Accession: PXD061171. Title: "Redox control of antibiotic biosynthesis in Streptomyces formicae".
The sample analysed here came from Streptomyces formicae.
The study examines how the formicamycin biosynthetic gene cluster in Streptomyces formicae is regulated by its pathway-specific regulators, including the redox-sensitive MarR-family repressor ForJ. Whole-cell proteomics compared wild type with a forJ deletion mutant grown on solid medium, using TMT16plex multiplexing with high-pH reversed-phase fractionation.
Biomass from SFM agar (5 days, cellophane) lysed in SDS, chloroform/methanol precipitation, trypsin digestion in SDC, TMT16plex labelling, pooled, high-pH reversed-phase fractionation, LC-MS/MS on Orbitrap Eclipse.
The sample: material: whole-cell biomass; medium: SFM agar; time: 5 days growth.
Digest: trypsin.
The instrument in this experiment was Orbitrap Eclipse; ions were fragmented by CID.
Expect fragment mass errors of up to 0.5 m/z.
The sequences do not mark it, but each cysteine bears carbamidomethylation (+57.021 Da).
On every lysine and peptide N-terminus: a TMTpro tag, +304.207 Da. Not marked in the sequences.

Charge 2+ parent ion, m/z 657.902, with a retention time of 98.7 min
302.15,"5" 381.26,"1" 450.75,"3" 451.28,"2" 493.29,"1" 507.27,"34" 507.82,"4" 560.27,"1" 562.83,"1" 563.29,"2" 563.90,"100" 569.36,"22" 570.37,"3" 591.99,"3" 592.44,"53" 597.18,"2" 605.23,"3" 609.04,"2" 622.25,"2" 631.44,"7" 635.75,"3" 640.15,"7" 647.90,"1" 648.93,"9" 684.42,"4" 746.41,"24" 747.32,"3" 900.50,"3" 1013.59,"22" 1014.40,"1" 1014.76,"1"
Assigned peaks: 746.41 is b5, 1013.59 is b8, 569.36 is y6, 648.93 is precursor-18(2+), 631.44 is b4, 302.15 is y3, 684.42 is y7, 570.37 is y6 13C, 900.50 is b7, 747.32 is b5 13C, 1014.40 is b8 13C
Possible peptides:
1. ALAADPGLLGL	99%
PTMs: only the fixed ones | Chemical formula: C54[13C]7H104N12[15N]2O17 | Monoisotopic mass: 1313.7879 Da | Intensity explained: 31% | Bonds covered: 4 of 10 | Neutral mass: 1313.789 Da | Order not shown by the fragments: A1-A4, P6-G7, L9-L11